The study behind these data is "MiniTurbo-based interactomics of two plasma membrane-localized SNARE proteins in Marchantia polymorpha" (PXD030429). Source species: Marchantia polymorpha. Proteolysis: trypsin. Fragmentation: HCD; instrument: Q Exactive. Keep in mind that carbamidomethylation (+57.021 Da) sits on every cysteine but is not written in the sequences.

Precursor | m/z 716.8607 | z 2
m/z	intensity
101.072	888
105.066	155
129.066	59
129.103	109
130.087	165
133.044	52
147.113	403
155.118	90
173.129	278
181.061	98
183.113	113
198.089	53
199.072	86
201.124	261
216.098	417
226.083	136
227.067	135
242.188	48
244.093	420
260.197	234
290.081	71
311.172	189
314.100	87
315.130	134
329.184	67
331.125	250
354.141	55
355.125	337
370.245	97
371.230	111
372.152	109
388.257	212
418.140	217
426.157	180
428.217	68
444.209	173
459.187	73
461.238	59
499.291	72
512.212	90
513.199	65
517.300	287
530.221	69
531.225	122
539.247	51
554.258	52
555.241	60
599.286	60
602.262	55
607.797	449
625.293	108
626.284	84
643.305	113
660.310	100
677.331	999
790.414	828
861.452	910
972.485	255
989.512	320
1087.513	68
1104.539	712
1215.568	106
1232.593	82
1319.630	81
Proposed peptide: LSQDQALCEQLK
Probability correct: 0.99
Alternative assignments: nothing close
Molecular formula: C59H101N17O22S
Theoretical neutral mass: 1431.7028 Da
Explained intensity: 85%
Bond coverage: 11 of 11
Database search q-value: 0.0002
From protein: UspA domain-containing protein (AXG93_3817s1360, A0A176W1T9)
Location: 227-238
Taxon: Marchantia polymorpha
Annotated peaks: 677.331 = y5, 861.452 = y7, 101.072 = immonium Q, 790.414 = y6, 1104.539 = y9, 607.797 = y10-H2O^2, 244.093 = QD internal, 216.098 = SQ internal, 147.113 = y1, 989.512 = y8, 517.300 = y4, 173.129 = a2, 201.124 = b2, 972.485 = y8-NH3, 331.125 = SQD internal, 260.197 = y2, 418.140 = CEQ internal, 388.257 = y3, 311.172 = b3-H2O, 444.209 = b4, 130.087 = y1-NH3, 315.130 = DQA internal, 531.225 = LCEQ internal, 643.305 = b6, 183.113 = b2-H2O, 371.230 = y3-NH3, 372.152 = QDQ internal, 129.103 = y1-H2O, 625.293 = b6-H2O, 1215.568 = y10-NH3, 370.245 = y3-H2O, 626.284 = b6-NH3, 1232.593 = y10, 1319.630 = y11, 459.187 = SQDQ internal, 499.291 = y4-H2O, 290.081 = CE internal, 1087.513 = y9-NH3, 428.217 = DQAL internal, 329.184 = b3, 555.241 = b5-NH3, 198.089 = SQ-H2O internal, 554.258 = b5-H2O, 133.044 = immonium C(cam), 242.188 = y2-H2O